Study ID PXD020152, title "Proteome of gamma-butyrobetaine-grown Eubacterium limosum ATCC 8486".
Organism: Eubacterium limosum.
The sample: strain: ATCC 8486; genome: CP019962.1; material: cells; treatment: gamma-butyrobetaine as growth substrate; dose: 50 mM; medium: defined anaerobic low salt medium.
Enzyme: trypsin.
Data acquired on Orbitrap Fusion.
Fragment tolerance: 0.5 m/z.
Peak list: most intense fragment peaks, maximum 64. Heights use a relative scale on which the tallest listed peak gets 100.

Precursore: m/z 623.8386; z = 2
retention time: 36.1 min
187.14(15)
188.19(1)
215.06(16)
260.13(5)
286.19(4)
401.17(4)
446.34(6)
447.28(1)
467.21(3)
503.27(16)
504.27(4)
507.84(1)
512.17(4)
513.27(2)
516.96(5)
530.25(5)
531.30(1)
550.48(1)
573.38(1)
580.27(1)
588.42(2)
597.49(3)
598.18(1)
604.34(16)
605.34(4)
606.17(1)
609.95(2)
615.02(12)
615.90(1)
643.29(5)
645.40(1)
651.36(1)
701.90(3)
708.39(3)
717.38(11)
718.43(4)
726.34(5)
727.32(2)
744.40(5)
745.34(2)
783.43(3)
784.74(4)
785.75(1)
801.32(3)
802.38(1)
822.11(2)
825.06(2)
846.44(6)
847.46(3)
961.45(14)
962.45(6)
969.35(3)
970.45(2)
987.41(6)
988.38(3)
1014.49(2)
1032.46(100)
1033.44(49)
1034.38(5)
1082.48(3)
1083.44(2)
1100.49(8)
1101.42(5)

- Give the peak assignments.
  1032.46  y9
1033.44  y9 13C
503.27  y4
604.34  y5
215.06  b2
187.14  a2
961.45  y8
615.02  prec-H2O(2+)
717.38  y6
1100.49  b10
987.41  b9
846.44  y7
962.45  y8 13C
446.34  y3
744.40  b7
726.34  b7-H2O
530.25  b5
260.13  y2
643.29  b6
1101.42  b10 13C
286.19  b3
718.43  y6 13C
512.17  b5-H2O
605.34  y5 13C
401.17  b4
504.27  y4 13C
783.43  b8-H2O
1082.48  b10-H2O
988.38  b9 13C
969.35  b9-H2O
801.32  b8
847.46  y7 13C
745.34  b7 13C
970.45  b9-H2O 13C
727.32  b7-H2O 13C
1083.44  b10-H2O 13C
513.27  b5-H2O 13C
447.28  y3 13C
531.30  b5 13C
802.38  b8 13C

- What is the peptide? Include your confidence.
  TIADELTGWIK - 99%